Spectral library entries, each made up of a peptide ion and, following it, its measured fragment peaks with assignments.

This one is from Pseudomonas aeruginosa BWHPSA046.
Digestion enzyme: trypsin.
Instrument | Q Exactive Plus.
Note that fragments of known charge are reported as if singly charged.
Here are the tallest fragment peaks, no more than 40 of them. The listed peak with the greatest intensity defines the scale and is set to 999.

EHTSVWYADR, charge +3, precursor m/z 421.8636
[110.0716, 96] "imm. H"
[120.0808, 502]
[129.1022, 132]
[130.0648, 89]
[136.0755, 420] "imm. Y"
[143.1178, 311]
[147.1127, 75]
[159.0915, 610] "imm. W"
[171.1126, 358]
[173.0923, 84]
[173.1284, 260]
[175.1188, 343] "y1"
[187.0864, 149]
[197.1278, 119]
[201.1230, 179]
[215.1387, 147]
[254.1483, 158]
[264.6776, 87]
[267.1084, 138] "b2"
[272.1671, 122]
[325.2227, 77]
[361.1819, 435] "y3"
[384.2699, 73]
[419.1671, 101]
[437.1768, 135] "b4-H2O"
[471.3014, 999]
[523.2606, 105]
[524.2463, 726] "y4"
[528.3499, 143]
[536.2461, 174] "b5-H2O"
[554.2587, 89] "b5"
[570.3710, 310]
[580.2822, 410]
[599.3841, 110]
[653.4089, 142]
[671.4167, 719]
[693.3010, 92] "y5-NH3"
[710.3260, 121] "y5"
[724.4454, 295]
[742.4551, 282]
Estimated confidence: 0.99